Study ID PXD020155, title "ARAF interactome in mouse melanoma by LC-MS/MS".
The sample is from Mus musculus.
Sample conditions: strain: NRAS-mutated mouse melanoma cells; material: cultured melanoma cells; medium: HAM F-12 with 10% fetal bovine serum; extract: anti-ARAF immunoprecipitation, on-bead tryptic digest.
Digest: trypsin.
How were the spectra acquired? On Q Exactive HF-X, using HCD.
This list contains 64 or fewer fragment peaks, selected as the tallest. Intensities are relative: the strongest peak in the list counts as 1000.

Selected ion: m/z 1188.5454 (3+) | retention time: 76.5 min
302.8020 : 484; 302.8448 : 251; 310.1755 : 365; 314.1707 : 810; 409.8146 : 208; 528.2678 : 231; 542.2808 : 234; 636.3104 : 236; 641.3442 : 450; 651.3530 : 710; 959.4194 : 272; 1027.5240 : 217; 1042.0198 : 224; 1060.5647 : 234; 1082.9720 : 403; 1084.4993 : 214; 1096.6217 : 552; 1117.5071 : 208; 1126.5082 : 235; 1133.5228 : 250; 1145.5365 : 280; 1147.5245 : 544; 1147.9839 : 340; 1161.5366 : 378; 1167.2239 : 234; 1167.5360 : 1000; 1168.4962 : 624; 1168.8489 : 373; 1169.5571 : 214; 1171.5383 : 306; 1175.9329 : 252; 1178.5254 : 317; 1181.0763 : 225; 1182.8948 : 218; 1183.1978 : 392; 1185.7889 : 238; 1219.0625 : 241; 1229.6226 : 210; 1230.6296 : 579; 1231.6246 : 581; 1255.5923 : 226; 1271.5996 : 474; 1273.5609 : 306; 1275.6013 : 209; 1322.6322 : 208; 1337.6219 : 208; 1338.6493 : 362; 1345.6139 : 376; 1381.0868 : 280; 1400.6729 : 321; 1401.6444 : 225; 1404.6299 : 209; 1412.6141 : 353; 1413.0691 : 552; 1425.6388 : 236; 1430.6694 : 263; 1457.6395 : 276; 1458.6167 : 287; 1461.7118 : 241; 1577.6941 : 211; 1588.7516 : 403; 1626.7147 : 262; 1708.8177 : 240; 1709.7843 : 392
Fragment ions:
y2 +YK: 310.18
y5 +PLM: 651.35
y8 +FTQ: 1027.52
y10 +PM(ox): 1271.60
y10(2+): 636.31
y11 +E: 1400.67
y20(2+): 1255.59
y22(2+) +C(triox)Y: 1412.61
b3 +DVV: 314.17
b5 +VD: 528.27
b6 +L: 641.34
y19-H2O(2+): 1168.50
First choice: DVVVDLVC(triox)YRRNGHNEMDEPM(ox)FTQPLMYK
Estimated confidence: 25%
Runners-up: DVVVDLVC(triox)YRRNGHNEMDEP(ox)MFTQPLMYK (prob. 5%)
The site of the modification is ambiguous.
Observed mass: 3562.614 Da